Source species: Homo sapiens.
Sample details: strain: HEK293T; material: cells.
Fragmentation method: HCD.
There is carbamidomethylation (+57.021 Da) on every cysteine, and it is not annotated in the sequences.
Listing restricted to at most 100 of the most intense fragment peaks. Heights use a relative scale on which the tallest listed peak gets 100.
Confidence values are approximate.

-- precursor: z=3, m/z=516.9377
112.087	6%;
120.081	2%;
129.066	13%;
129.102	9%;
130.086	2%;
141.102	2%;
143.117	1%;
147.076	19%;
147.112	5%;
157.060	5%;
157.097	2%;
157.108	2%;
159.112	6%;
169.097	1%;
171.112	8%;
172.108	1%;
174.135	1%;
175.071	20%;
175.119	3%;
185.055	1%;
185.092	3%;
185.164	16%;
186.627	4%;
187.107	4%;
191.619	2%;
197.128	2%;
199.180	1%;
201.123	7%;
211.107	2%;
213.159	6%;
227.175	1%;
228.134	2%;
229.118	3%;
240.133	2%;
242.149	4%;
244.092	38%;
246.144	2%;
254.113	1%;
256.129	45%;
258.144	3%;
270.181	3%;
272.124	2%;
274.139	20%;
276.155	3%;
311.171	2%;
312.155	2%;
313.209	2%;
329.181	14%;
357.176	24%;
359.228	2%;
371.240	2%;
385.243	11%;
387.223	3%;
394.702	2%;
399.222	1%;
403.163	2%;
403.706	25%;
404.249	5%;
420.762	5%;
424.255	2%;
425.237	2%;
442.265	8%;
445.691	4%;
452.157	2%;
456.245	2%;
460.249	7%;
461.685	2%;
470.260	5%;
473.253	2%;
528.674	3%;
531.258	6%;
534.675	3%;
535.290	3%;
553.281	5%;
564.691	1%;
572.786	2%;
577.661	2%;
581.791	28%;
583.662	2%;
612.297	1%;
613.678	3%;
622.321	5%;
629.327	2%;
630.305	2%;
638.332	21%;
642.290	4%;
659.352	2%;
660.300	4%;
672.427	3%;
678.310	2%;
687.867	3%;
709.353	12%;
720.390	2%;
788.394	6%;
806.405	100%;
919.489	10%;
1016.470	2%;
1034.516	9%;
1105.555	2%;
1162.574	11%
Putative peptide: SSVLGADLPSSMKEK
Probability correct: 99%
Molecular formula: C65H113N17O24S
Calculated monoisotopic mass: 1547.7865 Da
Mass error: +3.1 ppm
Bond coverage: 13 of 14
From protein: Treacle protein (TCOF1, Q13428)
Position in protein: 110-124
Measured neutral mass: 1547.791 Da
What each peak is:
129.066 int GA
129.102 y1-H2O
130.086 y1-NH3
143.117 int LG-CO
147.076 a2
147.112 y1
157.060 b2-H2O
157.097 int PS-CO
159.112 int SV-CO
169.097 int SV-H2O
171.112 int LG
175.071 b2
185.092 int PS
185.164 int VL-CO
187.107 int SV
201.123 int DL-CO
213.159 int VL
229.118 int DL
242.149 int LGA
244.092 int GAD
246.144 a3
254.113 int PSS-H2O
256.129 b3-H2O
258.144 y2-H2O
270.181 int VLG
272.124 int PSS
274.139 b3
276.155 y2
357.176 int LGAD
359.228 a4
387.223 b4
394.702 y7-H2O^2
403.163 int PSSM
403.706 y7^2
404.249 y3
460.249 y8^2
531.258 int PSSMK
535.290 y4
553.281 y10^2
572.786 y11-H2O^2
581.791 y11^2
612.297 b7-H2O
622.321 y5
629.327 y12-H2O^2
630.305 b7
638.332 y12^2
660.300 int PSSMKE
687.867 y13^2
709.353 y6
788.394 y7-H2O
806.405 y7
919.489 y8
1034.516 y9
1105.555 y10
1162.574 y11